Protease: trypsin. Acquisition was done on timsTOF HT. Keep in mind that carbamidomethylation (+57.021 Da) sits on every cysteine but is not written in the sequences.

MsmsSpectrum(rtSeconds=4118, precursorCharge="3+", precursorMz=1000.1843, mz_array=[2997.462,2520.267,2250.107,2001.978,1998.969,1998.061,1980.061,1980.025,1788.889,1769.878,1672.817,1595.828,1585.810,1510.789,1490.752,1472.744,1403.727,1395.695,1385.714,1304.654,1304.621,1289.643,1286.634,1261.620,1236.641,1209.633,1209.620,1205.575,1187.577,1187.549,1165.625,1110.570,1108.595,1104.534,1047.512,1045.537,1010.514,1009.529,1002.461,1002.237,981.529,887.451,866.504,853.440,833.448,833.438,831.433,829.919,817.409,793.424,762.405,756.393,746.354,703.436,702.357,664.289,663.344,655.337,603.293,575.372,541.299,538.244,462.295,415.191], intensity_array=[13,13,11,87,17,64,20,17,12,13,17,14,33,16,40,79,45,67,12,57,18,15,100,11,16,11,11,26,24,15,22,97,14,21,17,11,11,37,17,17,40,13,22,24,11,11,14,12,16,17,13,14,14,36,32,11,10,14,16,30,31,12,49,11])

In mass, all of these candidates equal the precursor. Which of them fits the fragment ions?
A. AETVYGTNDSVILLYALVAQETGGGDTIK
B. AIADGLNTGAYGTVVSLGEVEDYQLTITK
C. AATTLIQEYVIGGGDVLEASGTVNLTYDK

B = AIADGLNTGAYGTVVSLGEVEDYQLTITK.

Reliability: 99%
Fragment assignments: y(4) 462.295, b(6) 541.299, y(5) 575.372, b(7) 655.337, y(6) 703.436, b(8) 756.393, y(7) 866.504, y(8) 981.529, b(11) 1047.512, b(12) 1104.534, y(9) 1110.570, b(13)-H2O 1187.577, b(13) 1205.575, y(10) 1209.633, b(14)-H2O 1286.634, b(14) 1304.654, b(15)-H2O 1385.714, y(12) 1395.695, b(15) 1403.727, b(16)-H2O 1472.744, b(16) 1490.752, b(17)-H2O 1585.810, y(14) 1595.828
Likely co-fragmented peptide: LLVSEGYAGVGVYNLSTGAK, 2+, precursor 999.53. Ions: b(7) 762.405, b(8) 833.438, y(8) 853.440, y(10) 1009.529, y(11) 1108.595, y(12) 1165.625, y(17) 1672.817